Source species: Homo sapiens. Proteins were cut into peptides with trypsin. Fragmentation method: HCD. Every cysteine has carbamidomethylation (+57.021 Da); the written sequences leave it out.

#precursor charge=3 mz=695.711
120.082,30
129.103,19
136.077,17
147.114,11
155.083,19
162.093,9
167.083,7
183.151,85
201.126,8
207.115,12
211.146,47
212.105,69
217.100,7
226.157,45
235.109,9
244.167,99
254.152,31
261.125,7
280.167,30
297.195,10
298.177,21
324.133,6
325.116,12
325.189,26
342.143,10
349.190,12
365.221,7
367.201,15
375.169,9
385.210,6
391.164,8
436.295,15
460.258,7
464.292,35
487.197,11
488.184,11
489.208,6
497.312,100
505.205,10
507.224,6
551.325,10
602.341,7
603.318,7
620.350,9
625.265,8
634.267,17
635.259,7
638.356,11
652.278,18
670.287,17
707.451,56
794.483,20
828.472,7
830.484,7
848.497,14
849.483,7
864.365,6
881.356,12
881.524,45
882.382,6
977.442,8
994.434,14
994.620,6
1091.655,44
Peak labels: 147.114 (y1 +K), 244.167 (y2 +P), 497.312 (y5 +PGV), 707.451 (y7 +PL), 794.483 (y8 +S), 881.524 (y9 +S), 1091.655 (y11 +PL), 235.109 (b2 +FS), 507.224 (b6), 670.287 (b7 +Y), 129.103 (y1-H2O), 226.157 (y2-H2O), 217.100 (b2-H2O), 489.208 (b6-H2O), 652.278 (b7-H2O), 864.365 (b9-NH3), 977.442 (b10-NH3), 207.115 (a2), 155.083 (internal-PG), 183.151 (internal-IP-CO), 201.126 (internal-LS), 211.146 (internal-IP), 212.105 (internal-PN), 254.152 (internal-PGV), 261.125 (internal-YP), 280.167 (internal-PLS-H2O), 298.177 (internal-PLS), 325.189 (internal-PNI), 365.221 (internal-PLPG), 375.169 (internal-YPN), 385.210 (internal-PLSS), 464.292 (internal-PLPGV), 120.082 (immonium F), 136.077 (immonium Y)
Interpretation: FSSGGAYPNIPLSSPLPGVPK - 99%
Modified residues: none
Protein: Mitochondrial-processing peptidase subunit alpha (PMPCA, Q10713)
Residues: 33-53
Residues the ladder does not order: F1-S2, S3-A6, P8-I10, P11-L12, P15-L16, P17-V19